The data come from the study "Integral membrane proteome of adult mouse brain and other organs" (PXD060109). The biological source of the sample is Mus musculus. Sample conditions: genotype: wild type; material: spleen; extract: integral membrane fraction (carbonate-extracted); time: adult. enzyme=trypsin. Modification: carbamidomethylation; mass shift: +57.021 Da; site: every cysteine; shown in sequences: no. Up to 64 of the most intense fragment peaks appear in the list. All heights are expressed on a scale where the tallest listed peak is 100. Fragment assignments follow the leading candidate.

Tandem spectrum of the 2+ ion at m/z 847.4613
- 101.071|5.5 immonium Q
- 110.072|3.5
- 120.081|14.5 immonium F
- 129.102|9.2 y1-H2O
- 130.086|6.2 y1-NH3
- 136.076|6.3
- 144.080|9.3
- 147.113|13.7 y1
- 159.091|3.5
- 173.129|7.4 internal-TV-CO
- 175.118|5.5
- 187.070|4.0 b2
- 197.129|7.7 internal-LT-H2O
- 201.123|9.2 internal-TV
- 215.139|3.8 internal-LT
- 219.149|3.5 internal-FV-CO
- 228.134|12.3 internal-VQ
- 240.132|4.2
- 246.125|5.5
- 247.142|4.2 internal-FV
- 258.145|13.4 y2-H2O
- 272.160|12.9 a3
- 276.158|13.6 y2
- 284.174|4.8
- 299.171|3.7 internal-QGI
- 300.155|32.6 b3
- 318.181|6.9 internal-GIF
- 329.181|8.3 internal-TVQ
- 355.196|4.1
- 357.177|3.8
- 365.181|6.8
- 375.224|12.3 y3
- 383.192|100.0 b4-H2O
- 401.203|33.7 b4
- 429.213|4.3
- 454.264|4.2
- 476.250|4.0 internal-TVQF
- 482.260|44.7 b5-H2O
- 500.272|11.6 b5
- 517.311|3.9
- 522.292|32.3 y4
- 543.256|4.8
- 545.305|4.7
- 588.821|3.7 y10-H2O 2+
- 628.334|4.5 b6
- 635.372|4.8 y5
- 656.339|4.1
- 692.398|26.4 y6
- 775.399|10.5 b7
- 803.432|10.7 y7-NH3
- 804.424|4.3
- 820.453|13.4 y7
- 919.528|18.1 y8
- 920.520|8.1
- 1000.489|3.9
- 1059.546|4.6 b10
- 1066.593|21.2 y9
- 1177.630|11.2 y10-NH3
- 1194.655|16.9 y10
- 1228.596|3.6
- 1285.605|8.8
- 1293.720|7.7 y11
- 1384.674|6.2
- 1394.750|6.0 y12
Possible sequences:
1. [Formyl]-SALTVQFVQGIFVEK (85%)
2. none of these (15%)
Modified residues: formylation on the N-terminus; Formula: C79H124N18O23; Monoisotopic mass: 1692.9087 Da; Intensity explained: 83%; Bond coverage: 13 of 14; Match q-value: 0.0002; Order not fixed by the main ion series: S1-A2